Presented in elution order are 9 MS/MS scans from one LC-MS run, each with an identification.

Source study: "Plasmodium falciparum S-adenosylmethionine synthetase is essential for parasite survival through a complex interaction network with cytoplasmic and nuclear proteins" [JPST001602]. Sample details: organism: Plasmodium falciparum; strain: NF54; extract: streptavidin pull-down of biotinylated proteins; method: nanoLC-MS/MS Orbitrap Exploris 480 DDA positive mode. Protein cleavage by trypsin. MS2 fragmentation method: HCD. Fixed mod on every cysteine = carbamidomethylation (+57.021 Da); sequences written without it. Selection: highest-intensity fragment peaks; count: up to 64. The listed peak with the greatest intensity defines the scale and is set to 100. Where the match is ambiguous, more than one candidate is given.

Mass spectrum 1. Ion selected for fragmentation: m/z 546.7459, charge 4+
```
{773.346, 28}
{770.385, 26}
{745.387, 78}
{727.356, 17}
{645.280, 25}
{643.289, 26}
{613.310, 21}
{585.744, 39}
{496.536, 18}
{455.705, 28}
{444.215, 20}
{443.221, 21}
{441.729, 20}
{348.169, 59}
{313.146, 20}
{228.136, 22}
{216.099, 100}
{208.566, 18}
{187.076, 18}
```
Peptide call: SQVQNTNELMEHQSDHMR (prob. 0.90)
Molecular formula: C86H138N30O33S2; Precursor error: +2.8 ppm; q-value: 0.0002; Observed mass: 2182.954 Da
Assignments:
m/z 216.099: b2
m/z 443.221: b4
m/z 455.705: y7^2+
m/z 585.744: y9^2+
m/z 645.280: y5
m/z 773.346: y6

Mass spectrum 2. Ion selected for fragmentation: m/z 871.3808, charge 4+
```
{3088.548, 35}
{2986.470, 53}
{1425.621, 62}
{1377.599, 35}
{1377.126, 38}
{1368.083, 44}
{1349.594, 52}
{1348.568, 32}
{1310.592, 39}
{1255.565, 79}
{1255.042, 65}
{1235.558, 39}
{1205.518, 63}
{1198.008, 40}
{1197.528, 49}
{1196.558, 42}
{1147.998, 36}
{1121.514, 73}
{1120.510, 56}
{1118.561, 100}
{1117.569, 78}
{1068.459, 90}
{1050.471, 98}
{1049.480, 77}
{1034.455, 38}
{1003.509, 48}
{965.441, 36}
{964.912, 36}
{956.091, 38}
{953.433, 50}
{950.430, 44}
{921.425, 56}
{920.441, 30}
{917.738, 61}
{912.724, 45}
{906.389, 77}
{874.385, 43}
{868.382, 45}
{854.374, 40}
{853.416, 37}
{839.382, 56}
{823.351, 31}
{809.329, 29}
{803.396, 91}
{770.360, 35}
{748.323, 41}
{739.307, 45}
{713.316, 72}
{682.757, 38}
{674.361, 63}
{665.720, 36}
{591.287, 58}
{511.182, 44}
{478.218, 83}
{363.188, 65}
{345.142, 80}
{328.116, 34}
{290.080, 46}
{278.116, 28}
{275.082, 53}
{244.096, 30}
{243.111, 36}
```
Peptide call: TNECNINQVDNNHNNYINDKDNTFNNSEK (prob. 0.90)
Molecular formula: C140H212N46O57S; Precursor error: +3.3 ppm; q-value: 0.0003; Observed mass: 3481.494 Da
Assignments:
m/z 328.116: b3-NH3
m/z 345.142: b3
m/z 363.188: y3
m/z 713.316: y12^2+
m/z 839.382: y7
m/z 917.738: y23^3+
m/z 953.433: y8
m/z 965.441: y16^2+
m/z 1068.459: y9
m/z 1147.998: y19^2+
m/z 1196.558: y10
m/z 1205.518: y20^2+
m/z 1255.042: y21^2+
m/z 1425.621: y12
Probably mixed in: DIYNNAENNTIDESK, 2+, precursor 870.39. Ions: y4 478.218, y9 1049.480, y10 1120.510, b12 1377.599

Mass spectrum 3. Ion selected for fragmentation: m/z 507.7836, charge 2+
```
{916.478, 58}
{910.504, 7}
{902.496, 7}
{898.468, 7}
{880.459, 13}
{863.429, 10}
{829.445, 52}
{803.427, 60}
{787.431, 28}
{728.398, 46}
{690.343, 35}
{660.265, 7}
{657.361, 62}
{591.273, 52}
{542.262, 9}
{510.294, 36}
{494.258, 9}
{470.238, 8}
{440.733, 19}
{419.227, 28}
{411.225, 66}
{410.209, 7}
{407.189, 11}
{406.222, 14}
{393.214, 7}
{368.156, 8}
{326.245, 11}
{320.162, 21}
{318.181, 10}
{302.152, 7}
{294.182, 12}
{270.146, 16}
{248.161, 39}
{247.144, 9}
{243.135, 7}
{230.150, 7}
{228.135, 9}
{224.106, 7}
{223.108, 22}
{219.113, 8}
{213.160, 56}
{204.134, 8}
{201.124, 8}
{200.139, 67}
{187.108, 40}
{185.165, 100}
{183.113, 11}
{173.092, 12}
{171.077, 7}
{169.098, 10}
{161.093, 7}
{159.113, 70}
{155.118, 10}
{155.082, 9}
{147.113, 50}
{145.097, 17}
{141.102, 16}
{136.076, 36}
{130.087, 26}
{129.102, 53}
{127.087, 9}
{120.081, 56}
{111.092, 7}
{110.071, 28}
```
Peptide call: NIDLQNAVK (prob. 0.90)
Molecular formula: C43H75N13O15; Precursor error: +2.1 ppm; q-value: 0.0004; Observed mass: 1013.553 Da
Assignments:
m/z 129.102: y1-H2O
m/z 130.087: y1-NH3
m/z 147.113: y1
m/z 200.139: a2
m/z 228.135: b2
m/z 787.431: y7

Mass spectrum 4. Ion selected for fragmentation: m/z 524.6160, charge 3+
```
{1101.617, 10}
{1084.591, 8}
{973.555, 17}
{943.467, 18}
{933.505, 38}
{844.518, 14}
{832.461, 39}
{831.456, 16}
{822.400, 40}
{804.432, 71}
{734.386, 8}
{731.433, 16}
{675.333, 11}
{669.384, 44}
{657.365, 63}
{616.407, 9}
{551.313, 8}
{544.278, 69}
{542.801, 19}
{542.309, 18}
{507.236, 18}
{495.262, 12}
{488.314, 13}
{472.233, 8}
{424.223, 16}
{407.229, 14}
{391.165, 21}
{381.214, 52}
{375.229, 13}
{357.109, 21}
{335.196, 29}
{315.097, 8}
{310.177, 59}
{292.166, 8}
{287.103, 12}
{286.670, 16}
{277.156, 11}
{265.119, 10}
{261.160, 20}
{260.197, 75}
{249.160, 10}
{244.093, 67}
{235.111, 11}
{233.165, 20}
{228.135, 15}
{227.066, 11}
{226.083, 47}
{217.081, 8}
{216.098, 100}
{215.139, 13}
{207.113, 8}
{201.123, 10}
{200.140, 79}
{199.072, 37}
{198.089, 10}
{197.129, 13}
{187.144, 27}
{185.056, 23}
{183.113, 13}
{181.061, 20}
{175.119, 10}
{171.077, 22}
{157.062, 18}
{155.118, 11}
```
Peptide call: NENIQEIDKIDLK (prob. 0.99)
Molecular formula: C67H114N18O25; Precursor error: +3.8 ppm; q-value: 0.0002; Observed mass: 1570.826 Da
Assignments:
m/z 216.098: a2
m/z 226.083: b2-H2O
m/z 227.066: b2-NH3
m/z 244.093: b2
m/z 260.197: y2
m/z 375.229: y3
m/z 488.314: y4
m/z 542.309: y9-H2O^2+
m/z 542.801: y9-NH3^2+
m/z 551.313: y9^2+
m/z 616.407: y5
m/z 731.433: y6
m/z 844.518: y7
m/z 973.555: y8
m/z 1084.591: y9-NH3
m/z 1101.617: y9

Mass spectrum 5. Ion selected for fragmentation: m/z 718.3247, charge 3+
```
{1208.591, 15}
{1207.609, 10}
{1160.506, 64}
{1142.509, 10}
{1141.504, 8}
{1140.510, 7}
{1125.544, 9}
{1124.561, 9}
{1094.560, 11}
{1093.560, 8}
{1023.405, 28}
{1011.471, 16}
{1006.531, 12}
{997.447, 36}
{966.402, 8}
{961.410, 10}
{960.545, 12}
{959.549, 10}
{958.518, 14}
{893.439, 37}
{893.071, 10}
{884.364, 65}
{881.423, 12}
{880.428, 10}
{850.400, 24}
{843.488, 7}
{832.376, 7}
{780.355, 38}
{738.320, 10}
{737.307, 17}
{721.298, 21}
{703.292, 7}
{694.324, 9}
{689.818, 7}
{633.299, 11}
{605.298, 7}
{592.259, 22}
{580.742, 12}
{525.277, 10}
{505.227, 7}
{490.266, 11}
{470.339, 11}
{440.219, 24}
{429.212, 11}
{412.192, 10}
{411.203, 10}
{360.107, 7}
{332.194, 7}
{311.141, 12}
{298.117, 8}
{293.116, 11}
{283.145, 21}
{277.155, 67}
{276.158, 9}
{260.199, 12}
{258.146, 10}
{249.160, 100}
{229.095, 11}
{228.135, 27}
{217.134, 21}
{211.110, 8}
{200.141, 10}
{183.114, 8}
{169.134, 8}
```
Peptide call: KQDSYDIYEMNNDYNIK (prob. 0.90)
Molecular formula: C93H137N23O34S; Precursor error: +4.8 ppm; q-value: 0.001; Observed mass: 2151.952 Da
Assignments:
m/z 260.199: y2
m/z 737.307: b6
m/z 850.400: b7
m/z 880.428: y7
m/z 1011.471: y8
m/z 1140.510: y9
m/z 1141.504: y9 isotope
m/z 1142.509: b9

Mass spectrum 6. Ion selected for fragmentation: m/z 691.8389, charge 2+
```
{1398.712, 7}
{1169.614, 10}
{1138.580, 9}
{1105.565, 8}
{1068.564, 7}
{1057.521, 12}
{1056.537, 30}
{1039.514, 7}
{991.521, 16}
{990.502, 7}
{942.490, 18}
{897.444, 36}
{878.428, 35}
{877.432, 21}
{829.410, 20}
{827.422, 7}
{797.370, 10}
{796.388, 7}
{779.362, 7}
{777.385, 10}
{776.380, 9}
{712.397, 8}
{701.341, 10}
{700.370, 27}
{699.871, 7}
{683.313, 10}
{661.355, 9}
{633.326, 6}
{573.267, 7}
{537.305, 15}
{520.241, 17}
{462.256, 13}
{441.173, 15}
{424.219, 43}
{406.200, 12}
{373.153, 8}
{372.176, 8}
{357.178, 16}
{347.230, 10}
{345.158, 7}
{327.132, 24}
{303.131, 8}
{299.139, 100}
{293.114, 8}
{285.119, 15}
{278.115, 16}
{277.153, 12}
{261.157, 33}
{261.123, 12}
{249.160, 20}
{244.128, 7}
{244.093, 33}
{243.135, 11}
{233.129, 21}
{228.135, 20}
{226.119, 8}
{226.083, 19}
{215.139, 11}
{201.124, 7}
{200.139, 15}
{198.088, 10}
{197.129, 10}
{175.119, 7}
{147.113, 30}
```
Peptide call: YYNLEYIYNK (prob. 0.99)
Molecular formula: C67H91N13O19; Precursor error: +5.7 ppm; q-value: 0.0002; Observed mass: 1381.663 Da
Assignments:
m/z 147.113: y1
m/z 244.128: y2-NH3
m/z 261.157: y2
m/z 299.139: a2
m/z 327.132: b2
m/z 357.178: int. NLE
m/z 406.200: y6-H2O^2+
m/z 424.219: y3
m/z 441.173: b3
m/z 520.241: int. YNLE
m/z 537.305: y4
m/z 683.313: b5
m/z 700.370: y5
m/z 829.410: y6
m/z 942.490: y7
m/z 1039.514: y8-NH3
m/z 1056.537: y8

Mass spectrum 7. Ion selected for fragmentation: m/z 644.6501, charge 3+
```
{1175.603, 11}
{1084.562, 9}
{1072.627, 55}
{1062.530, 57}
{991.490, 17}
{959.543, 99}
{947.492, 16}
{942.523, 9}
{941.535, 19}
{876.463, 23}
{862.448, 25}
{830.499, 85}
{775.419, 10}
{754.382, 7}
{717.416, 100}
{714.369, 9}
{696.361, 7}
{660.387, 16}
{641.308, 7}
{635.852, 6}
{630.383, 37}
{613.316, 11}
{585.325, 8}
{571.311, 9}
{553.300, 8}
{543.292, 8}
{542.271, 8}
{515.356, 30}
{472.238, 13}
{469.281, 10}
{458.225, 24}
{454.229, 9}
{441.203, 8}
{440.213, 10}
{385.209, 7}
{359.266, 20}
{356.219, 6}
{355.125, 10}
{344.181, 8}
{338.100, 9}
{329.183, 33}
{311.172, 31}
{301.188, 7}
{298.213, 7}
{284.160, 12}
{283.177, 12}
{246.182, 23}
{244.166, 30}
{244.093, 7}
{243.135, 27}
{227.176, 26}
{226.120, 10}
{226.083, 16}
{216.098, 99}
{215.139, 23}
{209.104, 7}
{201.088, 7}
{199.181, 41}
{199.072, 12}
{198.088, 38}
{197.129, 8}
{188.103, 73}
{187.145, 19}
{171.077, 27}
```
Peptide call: ENEAAGYIHAPYFPQPK (prob. 0.90)
Molecular formula: C90H126N22O26; Precursor error: +3.7 ppm; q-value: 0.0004; Observed mass: 1930.928 Da
Assignments:
m/z 216.098: a2
m/z 226.083: b2-H2O
m/z 244.093: b2
m/z 244.166: y2
m/z 355.125: b3-H2O
m/z 469.281: y4
m/z 876.463: y7
m/z 947.492: y8
m/z 1084.562: y9
Probably mixed in: ILAESDGIMIAR, 2+, precursor 644.85. Ions: b2 227.176, b3 298.213, y6 660.387, y7 775.419, y8 862.448, y9 991.490, y10 1062.530, y11 1175.603

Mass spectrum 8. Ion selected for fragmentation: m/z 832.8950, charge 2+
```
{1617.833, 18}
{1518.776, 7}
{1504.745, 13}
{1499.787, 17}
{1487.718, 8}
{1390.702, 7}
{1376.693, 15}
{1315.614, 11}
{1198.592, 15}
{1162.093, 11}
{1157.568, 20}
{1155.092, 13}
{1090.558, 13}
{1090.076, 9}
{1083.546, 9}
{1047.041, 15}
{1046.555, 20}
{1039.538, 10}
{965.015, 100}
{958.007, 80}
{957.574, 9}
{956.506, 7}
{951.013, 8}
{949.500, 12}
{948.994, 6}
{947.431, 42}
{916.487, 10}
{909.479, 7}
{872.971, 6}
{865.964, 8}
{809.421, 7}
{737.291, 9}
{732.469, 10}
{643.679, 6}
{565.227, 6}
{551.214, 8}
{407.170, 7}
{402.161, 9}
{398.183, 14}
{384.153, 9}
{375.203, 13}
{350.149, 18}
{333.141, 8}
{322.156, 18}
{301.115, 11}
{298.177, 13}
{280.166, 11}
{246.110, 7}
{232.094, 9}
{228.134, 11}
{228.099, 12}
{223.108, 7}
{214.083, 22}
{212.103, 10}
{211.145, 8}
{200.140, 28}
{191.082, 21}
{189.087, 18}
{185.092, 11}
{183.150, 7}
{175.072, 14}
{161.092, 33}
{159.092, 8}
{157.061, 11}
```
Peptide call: YWGTPIPIWCDEK (prob. 0.90)
Molecular formula: C79H109N17O21S; Precursor error: +3.0 ppm; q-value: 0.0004; Observed mass: 1663.775 Da
Assignments:
m/z 159.092: immonium W
m/z 322.156: a2
m/z 350.149: b2
m/z 407.170: b3
m/z 551.214: y4
m/z 737.291: y5
m/z 947.431: y7
m/z 1157.568: y9
m/z 1315.614: y11

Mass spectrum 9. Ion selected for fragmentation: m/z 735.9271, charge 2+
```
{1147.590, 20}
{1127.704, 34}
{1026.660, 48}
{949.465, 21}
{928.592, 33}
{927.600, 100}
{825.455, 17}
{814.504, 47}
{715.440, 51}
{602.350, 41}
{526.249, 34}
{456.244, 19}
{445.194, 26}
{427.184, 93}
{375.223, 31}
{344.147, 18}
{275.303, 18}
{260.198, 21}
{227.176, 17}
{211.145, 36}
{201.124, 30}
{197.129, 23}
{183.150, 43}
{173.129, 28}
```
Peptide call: DDLTVLVLNLDLK (prob. 0.99)
Molecular formula: C66H115N15O22; Precursor error: +3.8 ppm; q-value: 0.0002; Observed mass: 1469.840 Da
Assignments:
m/z 173.129: int. TV-CO
m/z 201.124: int. TV
m/z 260.198: y2
m/z 344.147: b3
m/z 375.223: y3
m/z 427.184: b4-H2O
m/z 445.194: b4
m/z 456.244: int. LNLD
m/z 526.249: b5-H2O
m/z 602.350: y5
m/z 715.440: y6
m/z 814.504: y7
m/z 927.600: y8
m/z 1026.660: y9
m/z 1127.704: y10